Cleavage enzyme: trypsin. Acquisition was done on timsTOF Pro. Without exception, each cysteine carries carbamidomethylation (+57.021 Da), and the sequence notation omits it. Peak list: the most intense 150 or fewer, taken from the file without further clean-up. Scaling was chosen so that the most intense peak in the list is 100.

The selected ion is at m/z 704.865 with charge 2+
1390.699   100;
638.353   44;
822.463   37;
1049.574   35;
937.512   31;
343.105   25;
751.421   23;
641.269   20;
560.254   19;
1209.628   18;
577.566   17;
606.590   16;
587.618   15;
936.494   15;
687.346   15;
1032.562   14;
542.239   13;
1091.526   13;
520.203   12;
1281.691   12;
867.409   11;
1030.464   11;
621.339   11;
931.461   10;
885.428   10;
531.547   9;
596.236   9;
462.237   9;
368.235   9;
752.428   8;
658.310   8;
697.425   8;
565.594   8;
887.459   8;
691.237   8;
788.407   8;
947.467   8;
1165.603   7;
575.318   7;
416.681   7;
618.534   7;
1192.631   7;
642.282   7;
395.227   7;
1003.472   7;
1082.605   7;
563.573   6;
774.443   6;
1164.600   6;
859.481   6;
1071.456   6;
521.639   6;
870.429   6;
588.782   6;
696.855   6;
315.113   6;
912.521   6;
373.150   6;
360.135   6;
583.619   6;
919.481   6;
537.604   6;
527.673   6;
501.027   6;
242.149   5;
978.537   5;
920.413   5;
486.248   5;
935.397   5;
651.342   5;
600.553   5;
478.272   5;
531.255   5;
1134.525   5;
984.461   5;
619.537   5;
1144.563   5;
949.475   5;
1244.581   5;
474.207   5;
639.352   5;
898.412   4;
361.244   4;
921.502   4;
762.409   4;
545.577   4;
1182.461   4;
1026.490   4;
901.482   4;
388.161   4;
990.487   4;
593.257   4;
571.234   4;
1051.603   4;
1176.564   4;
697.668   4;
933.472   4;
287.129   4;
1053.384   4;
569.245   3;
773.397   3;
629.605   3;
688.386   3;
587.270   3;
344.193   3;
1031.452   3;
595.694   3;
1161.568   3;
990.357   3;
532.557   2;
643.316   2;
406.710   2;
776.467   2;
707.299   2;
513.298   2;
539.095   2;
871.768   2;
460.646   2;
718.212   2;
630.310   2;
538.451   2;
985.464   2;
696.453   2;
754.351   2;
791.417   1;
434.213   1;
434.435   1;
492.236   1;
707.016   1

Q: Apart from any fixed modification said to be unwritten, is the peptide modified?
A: No, none to report.

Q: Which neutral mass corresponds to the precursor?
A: 1407.715 Da, i.e. (m/z − 1.00728) × 2.

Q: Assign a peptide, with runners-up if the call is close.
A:
1. QACLNAINYLTK (0.99)

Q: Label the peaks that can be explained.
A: b3-NH3 = 343.105, b3 = 360.135, y3 = 361.244, int AINY = 462.237, b5-H2O = 569.245, b5 = 587.270, y5 = 638.353, y5 isotope = 639.352, b6-NH3 = 641.269, b6 = 658.310, b7-NH3 = 754.351, y7 = 822.463, b8-H2O = 867.409, b8 = 885.428, y8-NH3 = 919.481, b9-H2O = 1030.464, b9-NH3 = 1031.452, y9-NH3 = 1032.562, b10-NH3 = 1144.563, b10 = 1161.568, y10 = 1209.628

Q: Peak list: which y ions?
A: y3, y5, y7 and y10.